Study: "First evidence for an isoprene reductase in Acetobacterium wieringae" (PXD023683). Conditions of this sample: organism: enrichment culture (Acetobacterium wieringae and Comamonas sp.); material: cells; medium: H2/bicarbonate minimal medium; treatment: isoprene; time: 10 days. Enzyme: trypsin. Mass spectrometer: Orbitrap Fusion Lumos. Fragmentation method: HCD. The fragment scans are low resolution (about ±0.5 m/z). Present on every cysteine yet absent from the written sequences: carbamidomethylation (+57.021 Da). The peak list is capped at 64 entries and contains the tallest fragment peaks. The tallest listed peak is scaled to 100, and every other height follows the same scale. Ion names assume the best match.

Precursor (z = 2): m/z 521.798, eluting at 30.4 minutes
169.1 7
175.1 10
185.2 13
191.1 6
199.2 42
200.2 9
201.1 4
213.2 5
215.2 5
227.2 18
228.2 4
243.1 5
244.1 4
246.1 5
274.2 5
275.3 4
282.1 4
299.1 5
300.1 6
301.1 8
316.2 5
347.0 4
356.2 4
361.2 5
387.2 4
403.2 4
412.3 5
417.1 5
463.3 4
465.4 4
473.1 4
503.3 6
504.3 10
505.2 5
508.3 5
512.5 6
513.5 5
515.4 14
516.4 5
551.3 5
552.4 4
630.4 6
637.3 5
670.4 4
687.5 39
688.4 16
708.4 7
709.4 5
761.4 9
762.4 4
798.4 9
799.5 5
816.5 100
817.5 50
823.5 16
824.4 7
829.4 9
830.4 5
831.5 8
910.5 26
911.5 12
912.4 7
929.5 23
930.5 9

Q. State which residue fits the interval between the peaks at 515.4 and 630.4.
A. The gap equals 115.0 and corresponds to aspartate (D), which has a residue mass of 115.0.

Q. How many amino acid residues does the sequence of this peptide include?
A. It has 9 residues.

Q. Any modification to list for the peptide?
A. No, none to report.

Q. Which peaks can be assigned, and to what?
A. 175.1 y1; 199.2 a2; 227.2 b2; 274.2 y2; 356.2 b3; 387.2 y3; 515.4 y4; 516.4 y4 13C; 630.4 y5; 670.4 y6-17; 687.5 y6; 688.4 y6 13C; 798.4 y7-18; 816.5 y7; 817.5 y7 13C; 929.5 y8; 930.5 y8 13C

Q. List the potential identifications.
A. LLEGDQLVR
Posterior probability: 99%

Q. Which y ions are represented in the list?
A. y1, y2, y3, y4, y5, y6, y7 and y8.